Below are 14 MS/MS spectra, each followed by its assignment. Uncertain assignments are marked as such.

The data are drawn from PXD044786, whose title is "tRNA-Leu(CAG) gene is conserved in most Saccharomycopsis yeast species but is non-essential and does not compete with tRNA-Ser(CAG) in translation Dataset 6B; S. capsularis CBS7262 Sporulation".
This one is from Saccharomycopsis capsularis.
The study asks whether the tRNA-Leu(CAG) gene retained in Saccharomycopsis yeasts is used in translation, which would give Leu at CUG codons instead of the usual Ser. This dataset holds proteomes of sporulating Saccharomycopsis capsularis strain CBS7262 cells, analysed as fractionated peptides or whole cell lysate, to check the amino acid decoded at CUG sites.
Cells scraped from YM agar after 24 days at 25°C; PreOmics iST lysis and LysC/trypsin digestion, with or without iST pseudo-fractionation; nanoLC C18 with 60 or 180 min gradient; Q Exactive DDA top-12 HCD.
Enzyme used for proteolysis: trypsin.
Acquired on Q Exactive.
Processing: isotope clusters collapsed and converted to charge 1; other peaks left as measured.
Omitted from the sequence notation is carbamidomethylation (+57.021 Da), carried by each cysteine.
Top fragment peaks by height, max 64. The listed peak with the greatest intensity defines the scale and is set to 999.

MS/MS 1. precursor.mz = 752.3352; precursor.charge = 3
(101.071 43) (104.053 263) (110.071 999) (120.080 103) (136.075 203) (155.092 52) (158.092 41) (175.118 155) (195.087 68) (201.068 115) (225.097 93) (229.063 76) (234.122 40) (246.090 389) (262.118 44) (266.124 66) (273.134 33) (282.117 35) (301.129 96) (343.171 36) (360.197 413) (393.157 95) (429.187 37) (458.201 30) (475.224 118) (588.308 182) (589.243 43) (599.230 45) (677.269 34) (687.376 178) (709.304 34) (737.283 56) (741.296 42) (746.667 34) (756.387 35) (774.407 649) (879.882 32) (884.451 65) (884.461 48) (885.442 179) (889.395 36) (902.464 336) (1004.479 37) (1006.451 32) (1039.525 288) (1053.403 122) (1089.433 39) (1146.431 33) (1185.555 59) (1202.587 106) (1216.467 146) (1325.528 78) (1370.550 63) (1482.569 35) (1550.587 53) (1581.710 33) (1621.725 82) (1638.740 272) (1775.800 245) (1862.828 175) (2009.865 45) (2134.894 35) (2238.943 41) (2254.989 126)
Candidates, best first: unknown
Measured neutral mass: 2253.984 Da

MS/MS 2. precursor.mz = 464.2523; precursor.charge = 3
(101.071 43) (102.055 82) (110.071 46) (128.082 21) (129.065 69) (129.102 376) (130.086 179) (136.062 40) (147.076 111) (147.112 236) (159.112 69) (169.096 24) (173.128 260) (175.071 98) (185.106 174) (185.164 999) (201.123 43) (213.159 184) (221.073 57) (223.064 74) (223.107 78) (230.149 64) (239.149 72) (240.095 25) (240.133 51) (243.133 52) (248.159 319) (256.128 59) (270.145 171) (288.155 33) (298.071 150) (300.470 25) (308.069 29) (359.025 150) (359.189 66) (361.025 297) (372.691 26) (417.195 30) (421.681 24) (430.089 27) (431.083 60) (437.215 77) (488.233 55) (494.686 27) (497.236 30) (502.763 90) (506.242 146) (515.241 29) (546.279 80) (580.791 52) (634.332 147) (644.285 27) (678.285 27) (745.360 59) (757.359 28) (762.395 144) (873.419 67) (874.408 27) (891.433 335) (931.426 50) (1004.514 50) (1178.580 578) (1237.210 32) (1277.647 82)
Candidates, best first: no reliable match
Measured neutral mass: 1389.735 Da

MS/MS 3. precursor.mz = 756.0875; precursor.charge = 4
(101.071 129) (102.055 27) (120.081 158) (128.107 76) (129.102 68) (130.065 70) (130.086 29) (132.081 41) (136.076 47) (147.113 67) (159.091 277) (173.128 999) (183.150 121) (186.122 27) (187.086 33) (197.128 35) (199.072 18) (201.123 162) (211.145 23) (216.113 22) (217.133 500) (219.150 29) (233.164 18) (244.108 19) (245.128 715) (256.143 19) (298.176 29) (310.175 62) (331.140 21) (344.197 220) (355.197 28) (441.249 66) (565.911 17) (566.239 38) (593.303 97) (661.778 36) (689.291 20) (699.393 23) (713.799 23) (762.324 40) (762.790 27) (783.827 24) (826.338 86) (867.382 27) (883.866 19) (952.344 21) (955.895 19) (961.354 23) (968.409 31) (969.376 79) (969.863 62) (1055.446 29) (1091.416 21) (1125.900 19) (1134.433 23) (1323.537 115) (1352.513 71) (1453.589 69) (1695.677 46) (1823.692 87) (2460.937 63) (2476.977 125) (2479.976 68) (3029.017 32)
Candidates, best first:
1. TVPFVPISGWNGDNMIEASTNCPWYK plus a potassium ion in place of a proton (+37.956 Da), site not determined (prob. 0.40)
Measured neutral mass: 3020.321 Da
Fragment ions: 147.113 = y1; 310.175 = y2; 593.303 = y4; 867.382 = y6; 1055.446 = y8; 826.338 = y13^2; 883.866 = y14^2; 1823.692 = y15; 969.376 = y16^2; 1134.433 = y19^2; 201.123 = b2; 298.176 = b3; 129.102 = y1-H2O; 130.086 = y1-NH3; 173.128 = a2; 183.150 = internal-PI-CO; 197.128 = internal-VP; 211.145 = internal-PI; 216.113 = internal-GW-CO; 217.133 = internal-PF-CO; 244.108 = internal-GW; 245.128 = internal-PF; 331.140 = internal-SGW; 344.197 = internal-VPF; 355.197 = internal-PISG; 441.249 = internal-PFVP; 120.081 = imm F; 136.076 = imm Y; 159.091 = imm W

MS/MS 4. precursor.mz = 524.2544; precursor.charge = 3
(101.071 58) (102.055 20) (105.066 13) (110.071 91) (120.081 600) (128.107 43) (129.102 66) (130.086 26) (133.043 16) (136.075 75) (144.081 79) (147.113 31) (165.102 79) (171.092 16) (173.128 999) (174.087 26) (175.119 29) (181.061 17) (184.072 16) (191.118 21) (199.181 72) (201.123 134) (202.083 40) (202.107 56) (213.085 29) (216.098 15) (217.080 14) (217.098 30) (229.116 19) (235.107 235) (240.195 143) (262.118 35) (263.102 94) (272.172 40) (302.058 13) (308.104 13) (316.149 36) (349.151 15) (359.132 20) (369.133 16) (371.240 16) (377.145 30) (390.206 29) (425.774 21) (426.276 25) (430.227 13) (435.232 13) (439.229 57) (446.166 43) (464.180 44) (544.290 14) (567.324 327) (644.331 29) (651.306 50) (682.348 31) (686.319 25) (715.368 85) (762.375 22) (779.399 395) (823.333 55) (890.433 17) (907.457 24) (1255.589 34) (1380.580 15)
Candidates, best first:
1. SLDFNSQPDYR[Methyl]SK (prob. 0.85)
Mods: methylation on R11 | Calculated mass: 1569.7423 Da | Protein: Ketol-acid reductoisomerase, mitochondrial (DASC09_019000, A0AAV5QJB1) | Measured neutral mass: 1569.741 Da
Fragment ions: 147.113 = y1; 567.324 = y4; 682.348 = y5; 779.399 = y6; 390.206 = y6^2; 907.457 = y7; 1255.589 = y10; 201.123 = b2; 316.149 = b3; 129.102 = y1-H2O; 130.086 = y1-NH3; 762.375 = y6-NH3; 890.433 = y7-NH3; 173.128 = a2; 174.087 = internal-NS-CO; 184.072 = internal-NS-H2O; 202.083 = internal-NS; 213.085 = internal-PD; 216.098 = internal-SQ; 229.116 = internal-LD; 235.107 = internal-DF-CO; 262.118 = internal-FN; 263.102 = internal-DF; 349.151 = internal-FNS; 377.145 = internal-DFN; 101.071 = imm Q; 120.081 = imm F; 136.075 = imm Y

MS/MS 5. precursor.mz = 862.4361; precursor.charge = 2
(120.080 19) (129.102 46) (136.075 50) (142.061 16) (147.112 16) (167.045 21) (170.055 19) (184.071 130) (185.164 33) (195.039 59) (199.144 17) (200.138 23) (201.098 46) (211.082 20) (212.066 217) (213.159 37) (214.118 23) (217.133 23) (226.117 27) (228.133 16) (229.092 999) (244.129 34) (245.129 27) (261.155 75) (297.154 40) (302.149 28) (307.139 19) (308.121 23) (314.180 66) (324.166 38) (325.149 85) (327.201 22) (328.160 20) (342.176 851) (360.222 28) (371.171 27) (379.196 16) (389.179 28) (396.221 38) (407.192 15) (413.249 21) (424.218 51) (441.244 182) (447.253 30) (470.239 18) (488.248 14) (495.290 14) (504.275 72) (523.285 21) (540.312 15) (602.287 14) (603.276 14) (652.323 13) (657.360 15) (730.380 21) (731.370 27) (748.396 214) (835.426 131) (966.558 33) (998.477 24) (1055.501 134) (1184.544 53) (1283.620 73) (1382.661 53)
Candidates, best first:
1. NNVIVAGGGAIEMELSK with a sodium ion in place of a proton (+21.982 Da); the site is not settled (prob. 0.40)
Measured neutral mass: 1722.858 Da
Fragment ions: 147.112 = y1; 1184.544 = y12; 1283.620 = y13; 748.396 = y15^2; 229.092 = b2; 328.160 = b3; 441.244 = b4; 540.312 = b5; 129.102 = y1-H2O; 211.082 = b2-H2O; 212.066 = b2-NH3; 424.218 = b4-NH3; 523.285 = b5-NH3; 201.098 = a2; 413.249 = a4; 185.164 = internal-VI-CO; 213.159 = internal-VI; 214.118 = internal-NV; 228.133 = internal-VAG; 327.201 = internal-NVI

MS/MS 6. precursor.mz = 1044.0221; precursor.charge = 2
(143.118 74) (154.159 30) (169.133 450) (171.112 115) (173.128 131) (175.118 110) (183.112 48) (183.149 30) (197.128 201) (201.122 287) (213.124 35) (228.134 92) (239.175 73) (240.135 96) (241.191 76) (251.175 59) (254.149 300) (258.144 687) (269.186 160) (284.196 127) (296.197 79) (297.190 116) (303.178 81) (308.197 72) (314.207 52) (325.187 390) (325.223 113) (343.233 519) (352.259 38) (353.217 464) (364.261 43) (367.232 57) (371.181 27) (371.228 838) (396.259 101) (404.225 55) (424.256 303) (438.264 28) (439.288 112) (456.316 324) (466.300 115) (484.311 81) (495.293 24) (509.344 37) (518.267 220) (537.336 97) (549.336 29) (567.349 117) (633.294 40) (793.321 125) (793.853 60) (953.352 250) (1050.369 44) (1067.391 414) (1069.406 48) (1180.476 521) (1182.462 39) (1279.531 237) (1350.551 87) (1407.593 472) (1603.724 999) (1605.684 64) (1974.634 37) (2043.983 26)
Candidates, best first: none found
Measured neutral mass: 2086.030 Da

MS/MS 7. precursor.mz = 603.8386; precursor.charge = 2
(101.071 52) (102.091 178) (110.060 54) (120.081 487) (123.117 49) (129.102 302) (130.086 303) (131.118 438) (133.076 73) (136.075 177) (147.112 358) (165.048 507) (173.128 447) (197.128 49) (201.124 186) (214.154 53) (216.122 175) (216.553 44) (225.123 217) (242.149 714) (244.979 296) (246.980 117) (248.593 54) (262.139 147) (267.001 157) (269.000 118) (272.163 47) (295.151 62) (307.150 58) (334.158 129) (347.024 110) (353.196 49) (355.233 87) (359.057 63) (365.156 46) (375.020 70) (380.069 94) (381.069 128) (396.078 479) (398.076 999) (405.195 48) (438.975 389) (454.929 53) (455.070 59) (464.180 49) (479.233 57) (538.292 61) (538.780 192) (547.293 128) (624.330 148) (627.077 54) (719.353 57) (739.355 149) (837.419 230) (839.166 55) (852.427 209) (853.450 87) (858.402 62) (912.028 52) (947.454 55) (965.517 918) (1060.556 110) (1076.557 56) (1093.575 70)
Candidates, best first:
1. IQLIDNLLDK with a sodium ion in place of a proton (+21.982 Da); the site is not settled (prob. 0.90)
Protein: Phosphoglycerate kinase (DASC09_031200, A0AAV5QN90) | Measured neutral mass: 1205.663 Da
Fragment ions: 147.112 = y1; 624.330 = y5; 739.355 = y6; 852.427 = y7; 965.517 = y8; 1093.575 = y9; 547.293 = y9^2; 242.149 = b2; 355.233 = b3; 1060.556 = b9; 129.102 = y1-H2O; 130.086 = y1-NH3; 1076.557 = y9-NH3; 538.292 = y9-H2O^2; 538.780 = y9-NH3^2; 225.123 = b2-NH3; 214.154 = a2; 101.071 = imm Q

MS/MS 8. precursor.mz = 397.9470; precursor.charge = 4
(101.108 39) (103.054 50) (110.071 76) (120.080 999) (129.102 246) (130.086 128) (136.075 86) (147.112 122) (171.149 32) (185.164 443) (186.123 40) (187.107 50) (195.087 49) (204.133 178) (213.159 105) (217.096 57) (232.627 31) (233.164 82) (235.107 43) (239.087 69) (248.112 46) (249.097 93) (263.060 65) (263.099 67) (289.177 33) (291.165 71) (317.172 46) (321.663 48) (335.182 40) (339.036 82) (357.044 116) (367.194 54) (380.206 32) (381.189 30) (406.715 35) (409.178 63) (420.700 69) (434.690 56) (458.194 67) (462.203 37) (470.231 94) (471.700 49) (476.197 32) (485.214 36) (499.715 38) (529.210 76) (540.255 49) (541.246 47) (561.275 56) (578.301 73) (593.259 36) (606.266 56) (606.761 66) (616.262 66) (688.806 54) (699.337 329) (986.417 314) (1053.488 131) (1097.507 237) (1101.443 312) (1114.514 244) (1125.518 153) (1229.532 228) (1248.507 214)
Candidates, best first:
1. VLFDALNGVTGPYGK + a calcium ion in place of two protons (+37.947 Da) (site open) (prob. 0.40)
Measured neutral mass: 1587.759 Da
Fragment ions: 147.112 = y1; 204.133 = y2; 367.194 = y3; 232.627 = y4^2; 1229.532 = y12; 688.806 = y13^2; 213.159 = b2; 1125.518 = b11; 129.102 = y1-H2O; 130.086 = y1-NH3; 186.123 = y2-H2O; 187.107 = y2-NH3; 381.189 = y8-NH3^2; 606.266 = y12-H2O^2; 606.761 = y12-NH3^2; 185.164 = a2; 101.108 = imm K; 120.080 = imm F; 136.075 = imm Y

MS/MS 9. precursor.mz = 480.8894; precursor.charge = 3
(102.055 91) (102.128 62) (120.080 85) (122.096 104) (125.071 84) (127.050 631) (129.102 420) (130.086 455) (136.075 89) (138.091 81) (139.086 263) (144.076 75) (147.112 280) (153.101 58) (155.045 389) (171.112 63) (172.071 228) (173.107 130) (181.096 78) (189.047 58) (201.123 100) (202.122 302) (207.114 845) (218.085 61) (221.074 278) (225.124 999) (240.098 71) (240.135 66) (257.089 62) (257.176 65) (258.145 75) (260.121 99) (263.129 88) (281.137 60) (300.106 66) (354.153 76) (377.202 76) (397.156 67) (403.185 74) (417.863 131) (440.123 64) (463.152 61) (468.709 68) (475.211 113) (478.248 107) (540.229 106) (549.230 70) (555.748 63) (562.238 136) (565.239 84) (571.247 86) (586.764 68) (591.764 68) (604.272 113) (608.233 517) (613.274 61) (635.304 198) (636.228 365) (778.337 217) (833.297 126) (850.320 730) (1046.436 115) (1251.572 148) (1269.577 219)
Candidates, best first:
1. GNPTVEVDLTTEK plus a calcium ion in place of two protons (+37.947 Da), site not determined (prob. 0.90)
Protein: phosphopyruvate hydratase (DASC09_020680, A0AAV5QIS0) | Measured neutral mass: 1439.646 Da
Fragment ions: 147.112 = y1; 377.202 = y3; 478.248 = y4; 586.764 = y10^2; 1269.577 = y11; 172.071 = b2; 850.320 = b8; 129.102 = y1-H2O; 130.086 = y1-NH3; 258.145 = y2-H2O; 1251.572 = y11-H2O; 155.045 = b2-NH3; 833.297 = b8-NH3; 1046.436 = b10-H2O; 144.076 = a2; 475.211 = parent-NH3^3; 102.055 = imm E

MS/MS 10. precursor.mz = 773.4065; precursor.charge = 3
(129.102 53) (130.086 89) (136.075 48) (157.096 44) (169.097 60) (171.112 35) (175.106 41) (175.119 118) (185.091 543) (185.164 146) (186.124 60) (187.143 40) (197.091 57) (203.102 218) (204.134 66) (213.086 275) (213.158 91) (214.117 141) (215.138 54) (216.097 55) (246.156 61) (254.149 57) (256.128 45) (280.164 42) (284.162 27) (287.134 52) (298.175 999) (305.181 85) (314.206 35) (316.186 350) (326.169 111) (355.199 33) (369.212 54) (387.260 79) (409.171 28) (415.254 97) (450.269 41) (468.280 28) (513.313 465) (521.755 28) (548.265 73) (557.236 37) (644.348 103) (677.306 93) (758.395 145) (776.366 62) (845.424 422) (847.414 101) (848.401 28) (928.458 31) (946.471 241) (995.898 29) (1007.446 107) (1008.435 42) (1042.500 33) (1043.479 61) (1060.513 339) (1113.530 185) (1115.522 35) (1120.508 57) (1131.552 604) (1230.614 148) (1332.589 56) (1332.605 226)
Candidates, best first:
1. EPIM[Oxidation]KRTTLVANTSNMPVAAR picked at isotope +2 (prob. 0.80)
2. EP[Oxidation]IMKRTTLVANTSNMPVAAR picked at isotope +2 (prob. 0.05)
Positional isomers that this scan does not fully resolve.
Protein: V-type proton ATPase catalytic subunit A (DASC09_012880, A0AAV5QGJ1) | Measured neutral mass: 2317.198 Da (M+2 peak)
Fragment ions (top candidate): 175.119 = y1; 246.156 = y2; 513.313 = y5; 644.348 = y6; 758.395 = y7; 845.424 = y8; 946.471 = y9; 1060.513 = y10; 1131.552 = y11; 1230.614 = y12; 928.458 = y9-H2O; 1042.500 = y10-H2O; 1043.479 = y10-NH3; 521.755 = y10-H2O^2; 1113.530 = y11-H2O; 287.134 = internal-ANT; 298.175 = internal-TTL-H2O; 314.206 = internal-TLV; 316.186 = internal-TTL; 415.254 = internal-TTLV

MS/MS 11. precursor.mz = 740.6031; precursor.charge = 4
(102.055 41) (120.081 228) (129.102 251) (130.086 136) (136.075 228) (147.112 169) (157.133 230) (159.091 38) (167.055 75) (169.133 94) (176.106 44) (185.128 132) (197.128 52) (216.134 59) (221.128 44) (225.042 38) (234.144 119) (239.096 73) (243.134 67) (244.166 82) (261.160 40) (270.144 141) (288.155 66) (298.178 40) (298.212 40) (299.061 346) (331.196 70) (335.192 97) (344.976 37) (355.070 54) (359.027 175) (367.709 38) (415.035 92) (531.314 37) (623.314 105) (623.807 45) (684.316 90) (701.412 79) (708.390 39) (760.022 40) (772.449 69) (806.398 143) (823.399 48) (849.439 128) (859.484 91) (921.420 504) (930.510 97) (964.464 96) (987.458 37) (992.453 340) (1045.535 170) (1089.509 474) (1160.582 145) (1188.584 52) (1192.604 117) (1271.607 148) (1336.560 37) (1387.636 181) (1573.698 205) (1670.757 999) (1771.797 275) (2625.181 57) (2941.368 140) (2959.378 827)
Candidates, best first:
1. ALLELLDDAPVTPGETRPAYDGYETSK with a calcium ion in place of two protons (+37.947 Da); the site is not settled (prob. 0.90)
Protein: Lipid-binding protein (DASC09_013650, A0AAV5QI27) | Measured neutral mass: 2958.383 Da
Fragment ions: 147.112 = y1; 234.144 = y2; 335.192 = y3; 684.316 = y6; 1387.636 = y12; 1573.698 = y14; 1670.757 = y15; 1771.797 = y16; 185.128 = b2; 298.212 = b3; 806.398 = b7; 921.420 = b8; 992.453 = b9; 1089.509 = b10; 1188.584 = b11; 2625.181 = b24; 129.102 = y1-H2O; 130.086 = y1-NH3; 216.134 = y2-H2O; 1271.607 = b12-H2O; 157.133 = a2; 964.464 = a9; 1160.582 = a11; 2959.378 = parent; 169.133 = internal-PV-CO; 197.128 = internal-PV; 102.055 = imm E; 136.075 = imm Y

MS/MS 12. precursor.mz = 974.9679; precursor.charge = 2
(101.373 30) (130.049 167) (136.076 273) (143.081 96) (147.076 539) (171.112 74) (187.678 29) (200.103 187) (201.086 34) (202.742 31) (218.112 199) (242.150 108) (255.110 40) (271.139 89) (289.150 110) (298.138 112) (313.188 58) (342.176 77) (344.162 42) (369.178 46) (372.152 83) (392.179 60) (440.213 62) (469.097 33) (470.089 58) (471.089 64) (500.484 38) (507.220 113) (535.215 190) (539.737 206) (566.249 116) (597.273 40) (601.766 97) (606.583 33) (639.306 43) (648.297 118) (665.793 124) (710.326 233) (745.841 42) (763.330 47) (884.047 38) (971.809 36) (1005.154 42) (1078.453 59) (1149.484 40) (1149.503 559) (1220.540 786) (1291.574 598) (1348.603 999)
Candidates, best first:
1. EPYYLDPEAAAAGAAAVAAQ (prob. 0.90)
Mods: none | Calculated mass: 1947.9214 Da | Protein: phosphoglycerate mutase (2,3-diphosphoglycerate-dependent) (DASC09_027150, A0AAV5QM16) | Measured neutral mass: 1947.921 Da
Fragment ions: 147.076 = y1; 218.112 = y2; 289.150 = y3; 1078.453 = b9; 1149.503 = b10; 1220.540 = b11; 1291.574 = b12; 1348.603 = b13; 130.049 = y1-NH3; 200.103 = y2-H2O; 201.086 = y2-NH3; 271.139 = y3-H2O; 372.152 = b3-H2O; 535.215 = b4-H2O; 648.297 = b5-H2O; 763.330 = b6-H2O; 143.081 = internal-AA; 171.112 = internal-AV; 242.150 = internal-AAV; 298.138 = internal-PEA; 313.188 = internal-AAAV; 392.179 = internal-YLD; 440.213 = internal-YYL; 136.076 = imm Y

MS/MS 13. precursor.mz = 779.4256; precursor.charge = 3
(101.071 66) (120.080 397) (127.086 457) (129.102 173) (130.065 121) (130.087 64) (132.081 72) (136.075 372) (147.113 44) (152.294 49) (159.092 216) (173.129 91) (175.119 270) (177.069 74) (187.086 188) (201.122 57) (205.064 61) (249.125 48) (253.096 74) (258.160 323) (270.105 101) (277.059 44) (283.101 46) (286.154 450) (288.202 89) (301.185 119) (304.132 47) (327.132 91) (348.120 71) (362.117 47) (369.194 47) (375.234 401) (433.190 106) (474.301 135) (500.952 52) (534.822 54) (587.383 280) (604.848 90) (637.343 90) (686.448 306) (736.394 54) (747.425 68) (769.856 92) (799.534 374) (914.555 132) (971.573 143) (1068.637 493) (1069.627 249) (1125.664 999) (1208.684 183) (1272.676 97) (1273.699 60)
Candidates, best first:
1. KLGYKLVSDGTDSHM[Oxidation]VLVSLR picked at isotope +2 (prob. 0.85)
Mods: oxidation on M15 | Calculated mass: 2333.2413 Da | Protein: Serine hydroxymethyltransferase (DASC09_043300, A0AAV5QR33) | Measured neutral mass: 2335.255 Da (M+2 peak)
Fragment ions: 175.119 = y1; 288.202 = y2; 375.234 = y3; 474.301 = y4; 587.383 = y5; 686.448 = y6; 136.075 = imm Y

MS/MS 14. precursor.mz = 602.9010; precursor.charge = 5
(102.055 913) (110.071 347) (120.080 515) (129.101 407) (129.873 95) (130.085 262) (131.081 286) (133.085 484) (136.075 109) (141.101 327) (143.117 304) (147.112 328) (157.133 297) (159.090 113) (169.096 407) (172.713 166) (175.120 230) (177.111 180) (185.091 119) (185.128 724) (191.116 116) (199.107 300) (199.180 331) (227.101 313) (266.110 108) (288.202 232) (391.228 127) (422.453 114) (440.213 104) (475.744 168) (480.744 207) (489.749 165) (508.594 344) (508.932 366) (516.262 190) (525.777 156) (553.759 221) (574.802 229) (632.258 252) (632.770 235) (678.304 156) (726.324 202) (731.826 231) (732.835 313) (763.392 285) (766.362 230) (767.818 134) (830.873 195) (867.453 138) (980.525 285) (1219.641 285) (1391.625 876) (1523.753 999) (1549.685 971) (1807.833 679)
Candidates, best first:
1. APEALFHPSVLGLESAGIDETTYNSILK plus a calcium ion in place of two protons (+37.947 Da), site not determined (prob. 0.40)
Measured neutral mass: 3009.469 Da
Fragment ions: 147.112 = y1; 553.759 = y9^2; 1391.625 = y12; 731.826 = y13^2; 1549.685 = y14; 169.096 = b2; 475.744 = b9^2; 1219.641 = b12; 129.101 = y1-H2O; 130.085 = y1-NH3; 766.362 = y14-H2O^2; 830.873 = y15-H2O^2; 516.262 = b10-H2O^2; 141.101 = a2; 102.055 = imm E; 110.071 = imm H; 120.080 = imm F; 136.075 = imm Y